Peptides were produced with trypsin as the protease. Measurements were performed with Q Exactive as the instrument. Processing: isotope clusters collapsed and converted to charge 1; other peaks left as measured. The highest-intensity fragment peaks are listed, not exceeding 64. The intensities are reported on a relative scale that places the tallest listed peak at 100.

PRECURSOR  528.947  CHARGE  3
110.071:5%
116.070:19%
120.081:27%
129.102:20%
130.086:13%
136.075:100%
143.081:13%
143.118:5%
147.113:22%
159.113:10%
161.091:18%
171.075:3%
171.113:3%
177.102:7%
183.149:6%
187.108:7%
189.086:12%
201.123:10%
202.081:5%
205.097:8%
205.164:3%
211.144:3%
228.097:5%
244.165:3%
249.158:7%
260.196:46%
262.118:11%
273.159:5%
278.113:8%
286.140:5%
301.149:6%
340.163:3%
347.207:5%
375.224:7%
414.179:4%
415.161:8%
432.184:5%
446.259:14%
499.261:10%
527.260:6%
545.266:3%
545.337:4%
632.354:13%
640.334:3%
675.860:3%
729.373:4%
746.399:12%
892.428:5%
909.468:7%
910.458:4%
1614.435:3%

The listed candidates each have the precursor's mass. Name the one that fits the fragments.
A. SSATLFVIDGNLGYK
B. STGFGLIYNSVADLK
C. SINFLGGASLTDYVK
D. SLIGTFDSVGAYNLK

B; STGFGLIYNSVADLK.

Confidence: 99%
Peak assignments: y(1) 147.113; y(2) 260.196; y(3) 375.224; y(4) 446.259; y(5) 545.337; y(6) 632.354; y(7) 746.399; y(8) 909.468; b(2) 189.086; y(1)-H2O 129.102; y(1)-NH3 130.086; y(7)-NH3 729.373; y(8)-NH3 892.428; b(2)-H2O 171.075; b(3)-H2O 228.097; b(5)-H2O 432.184; b(6)-H2O 545.266; a(2) 161.091; internal GL-CO 143.118; internal SV-CO 159.113; internal GL 171.113; internal GF-CO 177.102; internal SV 187.108; internal NS 202.081; internal GF 205.097; internal GFG 262.118; internal YN 278.113; internal VAD 286.140; internal NSV 301.149; Imm-F 120.081; Imm-Y 136.075